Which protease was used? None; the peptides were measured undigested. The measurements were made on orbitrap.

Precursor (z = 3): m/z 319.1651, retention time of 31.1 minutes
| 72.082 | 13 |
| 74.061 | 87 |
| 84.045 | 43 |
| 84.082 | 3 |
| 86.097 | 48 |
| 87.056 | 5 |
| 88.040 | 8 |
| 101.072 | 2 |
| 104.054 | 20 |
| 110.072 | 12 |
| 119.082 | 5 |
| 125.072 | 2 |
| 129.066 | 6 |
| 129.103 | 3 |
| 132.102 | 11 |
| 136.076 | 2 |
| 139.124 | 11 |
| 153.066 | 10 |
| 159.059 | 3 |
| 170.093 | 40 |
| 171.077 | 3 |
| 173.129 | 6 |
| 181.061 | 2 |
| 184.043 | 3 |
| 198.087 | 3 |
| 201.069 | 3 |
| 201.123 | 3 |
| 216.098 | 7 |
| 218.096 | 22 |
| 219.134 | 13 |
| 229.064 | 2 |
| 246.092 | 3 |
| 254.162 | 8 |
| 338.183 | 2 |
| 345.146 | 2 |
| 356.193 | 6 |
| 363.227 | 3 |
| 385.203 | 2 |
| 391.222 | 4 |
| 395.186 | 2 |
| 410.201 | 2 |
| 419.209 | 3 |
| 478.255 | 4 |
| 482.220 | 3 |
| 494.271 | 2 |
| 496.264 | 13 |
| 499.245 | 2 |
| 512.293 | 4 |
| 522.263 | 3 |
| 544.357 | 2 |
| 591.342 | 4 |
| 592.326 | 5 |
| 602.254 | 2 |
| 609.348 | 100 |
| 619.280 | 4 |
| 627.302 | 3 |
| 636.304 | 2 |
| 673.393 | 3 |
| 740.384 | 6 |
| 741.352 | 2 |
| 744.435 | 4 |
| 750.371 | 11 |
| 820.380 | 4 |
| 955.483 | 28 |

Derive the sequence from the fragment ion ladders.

The precursor sits at m/z 319.1651 with charge 3+, so the neutral mass is 954.473 Da.

Take water plus a proton (19.018) as the start and read the y series from the C-terminus:
y1 132.102: +113.084 = L/I
y2 219.134: +87.032 = S
y3 356.193: +137.059 = H
y4 512.293: +156.100 = R
y5 609.348: +97.055 = P
y6 740.384: +131.036 = M
Remaining mass between the last y ion and MH+: 215.10 = a gap (could be N + T, or Q + S, in either order)

What the steps support is <gap 215.10>MPRHSL; they leave the rest open. Mass does not tell L from I, so L stands for either.

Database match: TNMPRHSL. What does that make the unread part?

215.10 = TN (calculated 215.091)
Calculated mass 954.471 Da; observed 954.473 Da.

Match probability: 0.99
Ion assignments: 74.06 [a1]; 86.10 [imm. L/I]; 87.06 [imm. N]; 104.05 [imm. M]; 110.07 [imm. H]; 132.10 [y1]; 198.09 [b2-18]; 201.12 [y2-18]; 216.10 [b2]; 218.10 [internal NM-28]; 219.13 [y2]; 246.09 [internal NM]; 254.16 [internal PR]; 338.18 [y3-18]; 356.19 [y3]; 385.20 [internal MPR]; 391.22 [internal PRH]; 419.21 [y7-17^2]; 478.26 [internal PRHS]; 499.25 [internal NMPR]; 512.29 [y4]; 522.26 [internal MPRH]; 591.34 [y5-18]; 592.33 [y5-17]; 609.35 [y5]; 740.38 [y6]; 955.48 [parent]